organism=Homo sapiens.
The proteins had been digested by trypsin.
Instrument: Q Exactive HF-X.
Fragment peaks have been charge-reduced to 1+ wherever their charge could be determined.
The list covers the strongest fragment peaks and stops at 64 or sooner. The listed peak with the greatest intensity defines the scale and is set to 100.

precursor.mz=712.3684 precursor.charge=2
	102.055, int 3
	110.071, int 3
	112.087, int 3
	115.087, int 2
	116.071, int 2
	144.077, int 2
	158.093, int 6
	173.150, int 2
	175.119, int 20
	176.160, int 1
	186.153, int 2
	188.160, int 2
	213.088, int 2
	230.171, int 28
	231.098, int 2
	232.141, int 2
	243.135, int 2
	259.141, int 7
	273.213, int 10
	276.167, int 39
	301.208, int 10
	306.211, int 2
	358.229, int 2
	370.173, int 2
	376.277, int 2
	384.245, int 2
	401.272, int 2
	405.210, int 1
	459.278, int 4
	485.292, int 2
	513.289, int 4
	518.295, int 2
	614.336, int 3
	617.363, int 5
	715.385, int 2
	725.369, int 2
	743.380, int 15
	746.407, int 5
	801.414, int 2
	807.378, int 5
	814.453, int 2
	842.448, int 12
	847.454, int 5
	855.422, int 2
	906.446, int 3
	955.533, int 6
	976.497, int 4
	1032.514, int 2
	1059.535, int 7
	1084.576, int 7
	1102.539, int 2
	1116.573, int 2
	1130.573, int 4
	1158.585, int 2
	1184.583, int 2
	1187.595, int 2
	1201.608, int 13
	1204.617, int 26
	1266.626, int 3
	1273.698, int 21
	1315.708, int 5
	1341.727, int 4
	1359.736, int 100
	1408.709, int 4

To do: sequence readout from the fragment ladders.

From precursor m/z 712.3684 and charge 2+, the neutral mass comes to 1422.722 Da.

Stepping through the y ions from the C-terminus, beginning from water plus a proton (19.018):
y1 175.119: +156.101 = R
y2 276.167: +101.048 = T
y3 405.210: +129.043 = E
y4 518.295: +113.085 = L/I
y5 617.363: +99.068 = V
y6 746.407: +129.044 = E
y7 847.454: +101.047 = T
y8 976.497: +129.043 = E
From the final y ion to the full peptide (MH+): 447.23 = a gap consistent with A + M(+15.99), or M + S, after taking off the terminal +229.16

Stepping through the b ions from the N-terminus, beginning from a proton (1.007):
b1 301.208: +300.201 = A with the terminal +229.16
b? 807.378: +506.170 = an unread stretch
b? 906.446: +99.068 = V

b 301.208 plus y 976.497 differs from the neutral mass plus two protons by 147.03 = M(+15.99)

Spectrum assigned to [TMT6plex]-AM[Oxidation]ETEVLETR (calc. 1422.723 Da). The mass differences alone cannot distinguish L from I.

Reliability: very strong
Marked peaks:
276.167 y2
230.171 whole tag
175.119 y1
743.380 b5-CH4SO
842.448 b6-CH4SO
273.213 a1
301.208 b1
259.141 y2-NH3
1084.576 b8-CH4SO
1059.535 y9-CH4SO
158.093 y1-NH3
955.533 b7-CH4SO
617.363 y5
847.454 y7
746.407 y6
807.378 b5
1130.573 b8-H2O
976.497 y8
513.289 b3-CH4SO
906.446 b6
102.055 immonium E
112.087 immonium R-NH3
614.336 b4-CH4SO
384.245 b2-CH4SO
518.295 y4
405.210 y3